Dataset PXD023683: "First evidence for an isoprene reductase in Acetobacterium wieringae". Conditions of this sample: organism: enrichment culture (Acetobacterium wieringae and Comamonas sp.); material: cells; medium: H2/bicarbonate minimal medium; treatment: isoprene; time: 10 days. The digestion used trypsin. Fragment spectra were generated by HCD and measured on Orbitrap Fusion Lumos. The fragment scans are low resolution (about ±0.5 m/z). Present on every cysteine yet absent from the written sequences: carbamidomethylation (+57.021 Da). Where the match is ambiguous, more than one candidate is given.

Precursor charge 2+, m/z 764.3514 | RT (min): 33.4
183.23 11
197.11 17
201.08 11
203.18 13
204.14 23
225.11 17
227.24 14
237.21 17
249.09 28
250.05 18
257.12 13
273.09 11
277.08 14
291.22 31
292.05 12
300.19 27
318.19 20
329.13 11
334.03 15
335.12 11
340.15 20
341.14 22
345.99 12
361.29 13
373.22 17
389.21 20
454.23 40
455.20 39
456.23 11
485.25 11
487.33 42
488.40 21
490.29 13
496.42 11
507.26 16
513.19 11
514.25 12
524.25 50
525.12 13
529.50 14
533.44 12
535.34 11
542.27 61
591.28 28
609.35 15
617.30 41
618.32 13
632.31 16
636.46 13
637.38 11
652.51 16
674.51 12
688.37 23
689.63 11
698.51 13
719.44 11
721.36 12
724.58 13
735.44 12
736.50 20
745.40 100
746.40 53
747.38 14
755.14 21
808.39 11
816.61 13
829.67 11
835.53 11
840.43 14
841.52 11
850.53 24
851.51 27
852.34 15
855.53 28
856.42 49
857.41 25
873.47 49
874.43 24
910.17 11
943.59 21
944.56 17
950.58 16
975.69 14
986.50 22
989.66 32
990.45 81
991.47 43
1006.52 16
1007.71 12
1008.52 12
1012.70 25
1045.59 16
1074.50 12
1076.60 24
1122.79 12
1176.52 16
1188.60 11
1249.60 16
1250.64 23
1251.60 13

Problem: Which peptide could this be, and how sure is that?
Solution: [-17.0265]-QIDDSIQGAYYSGK
Est. probability: 0.99
Other candidates: none found

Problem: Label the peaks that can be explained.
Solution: [(197.11, "a2"), (204.14, "y2"), (225.11, "b2"), (291.22, "y3"), (340.15, "b3"), (373.22, "y7^2+"), (454.23, "y4"), (514.25, "a5"), (524.25, "b5-H2O"), (525.12, "b5-H2O M+1"), (542.27, "b5"), (617.30, "y5"), (618.32, "y5 M+1"), (652.51, "y12^2+"), (688.37, "y6"), (745.40, "y7"), (746.40, "y7 M+1"), (840.43, "b8"), (856.42, "y8-NH3"), (857.41, "y8-NH3 M+1"), (873.47, "y8"), (874.43, "y8 M+1"), (986.50, "y9"), (1074.50, "b10"), (1188.60, "y11")]

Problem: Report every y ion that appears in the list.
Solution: y2, y3, y4, y5, y6, y7, y8, y9, y11 and y12.

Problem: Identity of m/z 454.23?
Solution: The peak at m/z 454.23 is the ion y4, which here means the last 4 residues (YSGK), charge 1+.